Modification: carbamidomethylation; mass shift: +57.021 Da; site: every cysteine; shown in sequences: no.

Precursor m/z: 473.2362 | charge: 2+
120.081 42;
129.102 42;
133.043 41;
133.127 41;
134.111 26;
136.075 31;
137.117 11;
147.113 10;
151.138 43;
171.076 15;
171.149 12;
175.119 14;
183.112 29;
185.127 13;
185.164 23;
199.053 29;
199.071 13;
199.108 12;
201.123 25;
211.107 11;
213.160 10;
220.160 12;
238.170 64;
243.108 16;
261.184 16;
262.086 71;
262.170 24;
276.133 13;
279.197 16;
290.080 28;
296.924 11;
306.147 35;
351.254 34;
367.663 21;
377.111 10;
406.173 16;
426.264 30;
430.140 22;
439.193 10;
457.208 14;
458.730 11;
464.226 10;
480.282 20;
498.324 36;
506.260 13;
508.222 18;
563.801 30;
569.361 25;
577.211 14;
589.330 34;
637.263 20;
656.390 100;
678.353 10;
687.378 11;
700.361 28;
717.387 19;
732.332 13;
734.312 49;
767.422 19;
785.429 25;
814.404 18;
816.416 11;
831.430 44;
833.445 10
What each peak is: 151.138 [y1 +K[Label:2H(4)]] | 238.170 [y2 +S] | 351.254 [y3 +L] | 498.324 [y4 +F] | 569.361 [y5 +A] | 656.390 [y6 +S] | 785.429 [y7 +E] | 290.080 [b2 +CE] | 377.111 [b3 +S] | 133.127 [y1-18] | 134.111 [y1-17] | 220.160 [y2-18] | 767.422 [y7-18] | 430.140 [b4-18] | 577.211 [b5-18] | 133.043 [a1] | 262.086 [a2] | 464.226 [prec-18^2] | 183.112 [LS-18 internal] | 201.123 [LS internal] | 120.081 [immonium F]
Putative IDs:
* CESAFLSK[Label:2H(4)] (99%)
Modifications: a SILAC label on K8
Molecular formula: C40H60[2H]4N10O14S
Monoisotopic mass: 944.4575 Da
Share of listed intensity explained: 46%
Backbone bonds with an ion: 7 of 7
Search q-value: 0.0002
Protein match: Large ribosomal subunit protein eL24 (RPL24, P83731)
Position in protein: 36-43
Neutral mass: 944.458 Da
Order not shown by the fragments: none

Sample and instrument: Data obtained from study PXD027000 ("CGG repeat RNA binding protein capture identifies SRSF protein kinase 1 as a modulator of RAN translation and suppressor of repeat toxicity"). The sample was obtained from Homo sapiens. The study captures proteins bound to CGG repeat RNA inside cells to find regulators of repeat-associated non-AUG (RAN) translation in FXTAS. HEK293T cells were SILAC-labelled, with light cells expressing a PP7-tagged AUG-nLuc control RNA, medium cells a CGG100 repeat RNA and heavy cells a GGGGCC70 repeat RNA. Tagged RNAs were pulled down via FLAG-tagged PP7 coat protein under basal conditions or after thapsigargin-induced stress, in two independent experiments. Sample details: strain: HEK293T; material: cells; extract: FLAG pull-down of PP7-tagged RNA. The peptides come from proteins digested with trypsin. Instrument: Orbitrap Fusion; fragmentation: HCD.